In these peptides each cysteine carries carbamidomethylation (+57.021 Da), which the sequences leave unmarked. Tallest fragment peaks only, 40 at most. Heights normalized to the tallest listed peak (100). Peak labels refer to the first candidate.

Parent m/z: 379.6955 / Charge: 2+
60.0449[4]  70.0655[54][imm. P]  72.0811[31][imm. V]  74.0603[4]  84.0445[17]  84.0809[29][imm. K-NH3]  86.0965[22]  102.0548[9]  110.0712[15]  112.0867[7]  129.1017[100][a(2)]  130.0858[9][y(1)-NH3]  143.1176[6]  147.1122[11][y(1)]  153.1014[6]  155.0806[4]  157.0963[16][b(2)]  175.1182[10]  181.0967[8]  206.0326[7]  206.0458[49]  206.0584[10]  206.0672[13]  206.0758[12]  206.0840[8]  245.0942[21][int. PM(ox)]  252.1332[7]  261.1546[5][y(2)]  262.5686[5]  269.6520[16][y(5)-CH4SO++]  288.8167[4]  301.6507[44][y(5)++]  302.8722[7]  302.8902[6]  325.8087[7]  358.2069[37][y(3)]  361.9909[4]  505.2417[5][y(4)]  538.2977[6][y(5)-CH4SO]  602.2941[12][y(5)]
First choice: GVPM(ox)PNK (very high, 99%)
Elemental formula: C32H55N9O10S; Calculated mass: 757.3793 Da; Precursor error: -3.7 ppm; Neutral mass: 757.376 Da

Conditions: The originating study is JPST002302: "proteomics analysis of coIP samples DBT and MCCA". organism=Mus musculus. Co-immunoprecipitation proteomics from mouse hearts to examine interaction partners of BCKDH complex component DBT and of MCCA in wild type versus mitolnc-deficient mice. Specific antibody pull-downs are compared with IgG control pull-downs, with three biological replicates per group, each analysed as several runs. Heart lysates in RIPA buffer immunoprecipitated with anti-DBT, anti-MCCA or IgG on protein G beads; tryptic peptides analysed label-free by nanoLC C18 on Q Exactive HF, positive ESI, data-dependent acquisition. The digesting enzyme was trypsin. Fragment ions were generated by HCD.